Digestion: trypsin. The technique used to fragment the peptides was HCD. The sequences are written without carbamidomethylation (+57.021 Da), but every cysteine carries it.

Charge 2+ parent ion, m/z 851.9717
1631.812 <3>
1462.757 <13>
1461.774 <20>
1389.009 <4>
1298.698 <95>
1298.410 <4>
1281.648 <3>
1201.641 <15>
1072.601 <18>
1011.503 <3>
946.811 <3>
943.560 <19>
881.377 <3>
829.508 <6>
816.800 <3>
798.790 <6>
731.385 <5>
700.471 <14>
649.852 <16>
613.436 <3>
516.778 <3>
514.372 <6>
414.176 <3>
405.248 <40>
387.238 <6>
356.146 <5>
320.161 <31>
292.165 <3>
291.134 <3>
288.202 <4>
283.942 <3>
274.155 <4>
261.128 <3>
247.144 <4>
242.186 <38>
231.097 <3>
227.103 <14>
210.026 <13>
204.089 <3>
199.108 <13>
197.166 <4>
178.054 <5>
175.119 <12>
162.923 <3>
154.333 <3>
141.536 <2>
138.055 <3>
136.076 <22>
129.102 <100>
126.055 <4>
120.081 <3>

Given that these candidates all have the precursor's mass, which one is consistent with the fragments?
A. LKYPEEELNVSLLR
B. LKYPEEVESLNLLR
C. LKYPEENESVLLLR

Answer: C
The counts of b and y ions that match are 11 for A, 11 for B and 15 for C.

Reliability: 99%
Fragment ions:
136.076	immonium Y
175.119	y1
199.108	internal PE-CO
227.103	internal PE
242.186	b2
288.202	y2
292.165	internal KY
356.146	internal PEE
387.238	b3-H2O
405.248	b3
514.372	y4
613.436	y5
649.852	y11^2
700.471	y6
731.385	y12^2
829.508	y7
943.560	y8
1072.601	y9
1201.641	y10
1298.698	y11
1461.774	y12